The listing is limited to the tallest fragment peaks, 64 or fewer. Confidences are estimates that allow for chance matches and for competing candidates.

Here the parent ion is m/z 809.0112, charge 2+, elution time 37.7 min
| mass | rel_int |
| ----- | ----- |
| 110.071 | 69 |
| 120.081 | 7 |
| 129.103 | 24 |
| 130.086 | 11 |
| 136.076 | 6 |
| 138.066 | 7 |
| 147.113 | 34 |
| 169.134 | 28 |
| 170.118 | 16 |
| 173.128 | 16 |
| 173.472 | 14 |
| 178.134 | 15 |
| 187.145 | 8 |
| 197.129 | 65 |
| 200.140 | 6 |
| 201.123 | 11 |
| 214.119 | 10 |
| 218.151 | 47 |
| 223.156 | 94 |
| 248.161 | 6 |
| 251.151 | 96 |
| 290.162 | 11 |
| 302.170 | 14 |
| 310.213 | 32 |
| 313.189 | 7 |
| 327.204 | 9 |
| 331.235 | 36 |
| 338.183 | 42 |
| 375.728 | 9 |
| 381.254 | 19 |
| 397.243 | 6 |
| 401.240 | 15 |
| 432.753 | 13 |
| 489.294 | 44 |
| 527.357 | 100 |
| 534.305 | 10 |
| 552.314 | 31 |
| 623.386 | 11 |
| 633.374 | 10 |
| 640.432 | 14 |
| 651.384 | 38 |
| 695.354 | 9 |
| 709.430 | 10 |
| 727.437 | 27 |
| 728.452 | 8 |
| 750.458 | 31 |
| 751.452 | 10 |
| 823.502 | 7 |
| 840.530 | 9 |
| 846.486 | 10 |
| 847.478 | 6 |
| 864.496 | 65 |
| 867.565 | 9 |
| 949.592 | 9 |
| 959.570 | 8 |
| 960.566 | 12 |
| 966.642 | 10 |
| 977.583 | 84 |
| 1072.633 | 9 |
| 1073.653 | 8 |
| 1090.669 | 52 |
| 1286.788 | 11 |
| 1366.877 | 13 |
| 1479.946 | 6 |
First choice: HLSK[hydroxyisobutyryl]VVNIIPVIAK
Posterior probability: 90%
PTMs: hydroxyisobutyrylation on K4
Chemical formula: C76H133N19O19
Error: +3.3 ppm
Share of listed intensity explained: 86%
Cleavages seen: 12 of 13
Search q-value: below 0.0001
Protein: Neuronal-specific septin-3 (Septin3, Q9Z1S5)
Position in protein: 195-208
Taxon: Mus musculus
Neutral mass: 1616.008 Da
Stretches of unproven order: P10-V11
Ion assignments: 110.071 (H immonium) | 129.103 (y1-H2O) | 130.086 (y1-NH3) | 147.113 (y1) | 169.134 (int. PV-CO) | 197.129 (int. PV) | 200.140 (y2-H2O) | 201.123 (y2-NH3) | 214.119 (int. VN) | 218.151 (y2) | 223.156 (a2) | 251.151 (b2) | 302.170 (int. SK[hydroxyisobutyryl]) | 310.213 (int. IPV) | 313.189 (int. VVN) | 327.204 (int. VNI) | 331.235 (y3) | 338.183 (b3) | 381.254 (int. PVIA) | 401.240 (int. SK[hydroxyisobutyryl]V) | 432.753 (b7 2+) | 489.294 (b8 2+) | 527.357 (y5) | 534.305 (b4-H2O) | 552.314 (b4) | 623.386 (a5) | 633.374 (b5-H2O) | 651.384 (b5) | 727.437 (b13-NH3 2+) | 750.458 (b6) | 846.486 (b7-H2O) | 847.478 (b7-NH3) | 864.496 (b7) | 867.565 (y8) | 949.592 (a8) | 959.570 (b8-H2O) | 960.566 (b8-NH3) | 966.642 (y9) | 977.583 (b8) | 1090.669 (b9) | 1286.788 (b11) | 1366.877 (y12) | 1479.946 (y13)

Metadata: The sample was prepared from Mus musculus. Proteins were digested with trypsin. Instrument used: Q Exactive Plus. Fragmentation used: HCD.